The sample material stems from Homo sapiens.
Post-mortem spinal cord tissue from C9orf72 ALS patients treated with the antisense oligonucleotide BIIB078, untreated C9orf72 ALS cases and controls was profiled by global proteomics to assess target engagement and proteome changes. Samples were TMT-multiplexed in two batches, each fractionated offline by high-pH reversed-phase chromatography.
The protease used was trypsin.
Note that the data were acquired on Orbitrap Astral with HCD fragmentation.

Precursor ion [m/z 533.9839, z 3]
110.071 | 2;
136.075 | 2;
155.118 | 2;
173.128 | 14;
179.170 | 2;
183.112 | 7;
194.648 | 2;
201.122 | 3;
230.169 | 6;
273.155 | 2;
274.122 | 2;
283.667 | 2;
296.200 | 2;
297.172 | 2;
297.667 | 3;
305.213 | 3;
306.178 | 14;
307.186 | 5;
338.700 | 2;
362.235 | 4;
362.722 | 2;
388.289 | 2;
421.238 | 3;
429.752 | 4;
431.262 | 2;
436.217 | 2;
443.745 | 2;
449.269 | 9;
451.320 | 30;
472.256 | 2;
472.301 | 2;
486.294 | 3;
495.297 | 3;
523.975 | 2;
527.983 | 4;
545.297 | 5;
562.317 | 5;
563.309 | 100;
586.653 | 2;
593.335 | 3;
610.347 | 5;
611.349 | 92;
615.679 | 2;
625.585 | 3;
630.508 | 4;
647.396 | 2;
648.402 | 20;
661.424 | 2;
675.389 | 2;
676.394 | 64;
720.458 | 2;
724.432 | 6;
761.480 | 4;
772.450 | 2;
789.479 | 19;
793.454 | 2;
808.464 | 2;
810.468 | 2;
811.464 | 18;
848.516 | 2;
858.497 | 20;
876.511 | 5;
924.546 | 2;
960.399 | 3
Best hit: (tmtpro)-GSNLLSIC(cam)K(tmtpro)
Chance of being right: 99%
Next best: none
Mods: a TMTpro tag on the N-terminus, carbamidomethylation on C8 and a TMTpro tag on K9 | Formula: C57[13C]14H124N14[15N]4O20S | Monoisotopic mass: 1598.9311 Da | Mass error: -0.8 ppm | Cleavages seen: 8 of 8 | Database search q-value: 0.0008 | Protein's organism: Homo sapiens | Measured neutral mass: 1598.930 Da | Peptide ends: one end was not made by the enzyme
Interpreted peaks: 451.320 y1 | 611.349 y2 | 306.178 y2++ | 724.432 y3 | 362.722 y3++ | 811.464 y4 | 924.546 y5 | 362.235 b1 | 449.269 b2 | 563.309 b3 | 676.394 b4 | 789.479 b5 | 876.511 b6 | 593.335 y2-H2O | 297.667 y2-NH3++ | 793.454 y4-H2O | 545.297 b3-H2O | 772.450 b5-NH3 | 858.497 b6-H2O | 648.402 a4 | 761.480 a5 | 848.516 a6 | 527.983 parent-H2O+++ | 173.128 int LS-CO | 183.112 int LS-H2O | 201.122 int LS | 274.122 int IC(cam) | 305.213 whole tag